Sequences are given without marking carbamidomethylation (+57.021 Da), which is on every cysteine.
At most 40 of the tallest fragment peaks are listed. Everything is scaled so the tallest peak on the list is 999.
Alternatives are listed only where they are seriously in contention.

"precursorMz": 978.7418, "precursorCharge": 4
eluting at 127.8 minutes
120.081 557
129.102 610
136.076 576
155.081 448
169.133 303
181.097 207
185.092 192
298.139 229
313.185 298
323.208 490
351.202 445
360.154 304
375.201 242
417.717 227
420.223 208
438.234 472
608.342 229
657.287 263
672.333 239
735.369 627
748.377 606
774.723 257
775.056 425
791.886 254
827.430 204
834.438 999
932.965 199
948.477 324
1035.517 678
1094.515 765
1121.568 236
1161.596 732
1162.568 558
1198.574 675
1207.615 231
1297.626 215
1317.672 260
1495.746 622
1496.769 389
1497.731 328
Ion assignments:
608.342	y(5)
834.438	y(7) +PE
417.717	y(7)^2+
948.477	y(8) +N
1035.517	y(9) +S
1198.574	y(10) +Y
1297.626	y(11) +V
1495.746	y(13) +PT
748.377	y(13)^2+
791.886	y(14)^2+ +S
1161.596	y(21)^2+
774.723	y(21)^3+
1317.672	y(24)^2+ +PSK
185.092	b(2) +(ac)-AA
129.102	y(1)-H2O
155.081	internal-PG
298.139	internal-PEA
313.185	internal-PSK
323.208	internal-KPP
351.202	internal-PGPV
360.154	internal-PFD
438.234	internal-PGPVS
657.287	internal-PEAPFD
672.333	internal-PFDPSK
120.081	imm. F
136.076	imm. Y
775.056	y(21)^3+ M+1
Match: (ac)-AAPGPVSPEAPFDPSKPPVIEGFSPTVYSNPEGFKEK [strong]
Modifications: acetylation on the N-terminus; Intensity explained: 72%; Backbone bonds with an ion: 11 of 36; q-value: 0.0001; Protein: HIG1 domain family member 2A (Higd2a, Q9CQJ1); Taxon: Mus musculus; Measured neutral mass: 3910.938 Da

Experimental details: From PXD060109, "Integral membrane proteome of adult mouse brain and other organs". Sample organism: Mus musculus. Sample conditions: genotype: wild type; material: spleen; extract: integral membrane fraction (carbonate-extracted); time: adult. Digest: trypsin.